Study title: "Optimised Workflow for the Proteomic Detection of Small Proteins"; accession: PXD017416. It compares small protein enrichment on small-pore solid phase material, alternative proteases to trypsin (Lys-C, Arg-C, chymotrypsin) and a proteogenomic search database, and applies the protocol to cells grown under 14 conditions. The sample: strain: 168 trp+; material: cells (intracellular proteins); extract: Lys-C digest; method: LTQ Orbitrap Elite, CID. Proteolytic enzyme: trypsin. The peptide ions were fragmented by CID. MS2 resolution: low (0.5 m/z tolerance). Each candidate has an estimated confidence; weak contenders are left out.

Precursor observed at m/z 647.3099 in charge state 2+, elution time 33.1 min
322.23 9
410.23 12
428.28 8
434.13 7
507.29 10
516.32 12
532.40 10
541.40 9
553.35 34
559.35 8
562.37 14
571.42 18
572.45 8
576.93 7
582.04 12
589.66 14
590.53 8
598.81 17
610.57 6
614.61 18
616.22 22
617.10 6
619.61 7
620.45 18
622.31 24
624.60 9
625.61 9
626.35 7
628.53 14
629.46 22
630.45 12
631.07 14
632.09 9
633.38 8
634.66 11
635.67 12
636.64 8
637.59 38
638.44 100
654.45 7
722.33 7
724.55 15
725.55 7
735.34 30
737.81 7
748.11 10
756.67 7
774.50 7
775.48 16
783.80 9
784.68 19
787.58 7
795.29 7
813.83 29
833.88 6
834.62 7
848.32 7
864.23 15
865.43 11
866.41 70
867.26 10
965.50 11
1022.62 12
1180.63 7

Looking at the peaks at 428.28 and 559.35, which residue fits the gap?
A gap of 131.07 fits methionine (M), residue mass 131.04.

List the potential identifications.
IGTGVMLDNMDK, very high, 99%

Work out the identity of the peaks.
410.23 b5-H2O | 428.28 b5 | 507.29 y4 | 541.40 b6-H2O | 553.35 y10-H2O^2 | 559.35 b6 | 562.37 y10^2 | 622.31 y5 | 638.44 precursor-H2O^2 | 654.45 b7-H2O | 735.34 y6 | 787.58 b8 | 848.32 y7-H2O | 866.41 y7 | 867.26 y7+i | 965.50 y8 | 1022.62 y9 | 1180.63 y11

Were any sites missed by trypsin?
There are none.

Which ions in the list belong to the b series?
b5, b6 and b8.